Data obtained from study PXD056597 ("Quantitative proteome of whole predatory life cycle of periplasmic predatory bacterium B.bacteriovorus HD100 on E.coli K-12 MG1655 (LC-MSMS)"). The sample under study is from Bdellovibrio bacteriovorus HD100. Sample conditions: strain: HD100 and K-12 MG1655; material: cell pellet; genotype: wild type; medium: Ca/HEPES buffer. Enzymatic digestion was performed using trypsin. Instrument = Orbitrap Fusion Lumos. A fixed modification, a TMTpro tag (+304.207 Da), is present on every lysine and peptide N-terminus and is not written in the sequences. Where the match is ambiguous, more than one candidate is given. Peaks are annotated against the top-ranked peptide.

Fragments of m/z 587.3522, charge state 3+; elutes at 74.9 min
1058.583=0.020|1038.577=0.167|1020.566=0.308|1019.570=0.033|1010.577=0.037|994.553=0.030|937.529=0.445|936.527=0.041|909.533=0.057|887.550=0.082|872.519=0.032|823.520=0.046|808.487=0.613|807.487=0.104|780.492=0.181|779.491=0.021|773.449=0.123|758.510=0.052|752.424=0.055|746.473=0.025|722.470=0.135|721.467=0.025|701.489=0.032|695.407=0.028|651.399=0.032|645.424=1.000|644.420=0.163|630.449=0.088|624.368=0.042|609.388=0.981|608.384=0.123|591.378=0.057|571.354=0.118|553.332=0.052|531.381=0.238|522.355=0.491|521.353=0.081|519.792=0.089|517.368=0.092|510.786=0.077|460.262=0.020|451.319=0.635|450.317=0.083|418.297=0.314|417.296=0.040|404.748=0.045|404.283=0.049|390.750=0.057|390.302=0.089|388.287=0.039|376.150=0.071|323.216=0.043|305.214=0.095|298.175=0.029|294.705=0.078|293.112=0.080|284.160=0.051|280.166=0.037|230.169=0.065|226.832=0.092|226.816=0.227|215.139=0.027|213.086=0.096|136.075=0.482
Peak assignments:
- y1, 451.319
- y2, 522.355
- y3, 609.388
- y4, 722.470
- y5, 823.520
- b1, 418.297
- b2, 531.381
- b4, 645.424
- b5, 808.487
- b6, 937.529
- b7, 1038.577
- y3-H2O, 591.378
- b7-H2O, 1020.566
- a1, 390.302
- a5, 780.492
- a6, 909.533
- a7, 1010.577
- internal TL, 215.139
- internal YE, 293.112
- immonium Y, 136.075
- cleaved tag, 305.214
Hits:
1) ILGGYETLSAK, confident, 99%
Chemical formula: C68[13C]14H136N14[15N]4O23
Calculated mass: 1759.0377 Da
Precursor mass error: -1.7 ppm
Matched intensity: 70%
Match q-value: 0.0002
Protein match: Uncharacterized protein (Bd2533, Q6MK77)
Location: 217-227
Taxon: Bdellovibrio bacteriovorus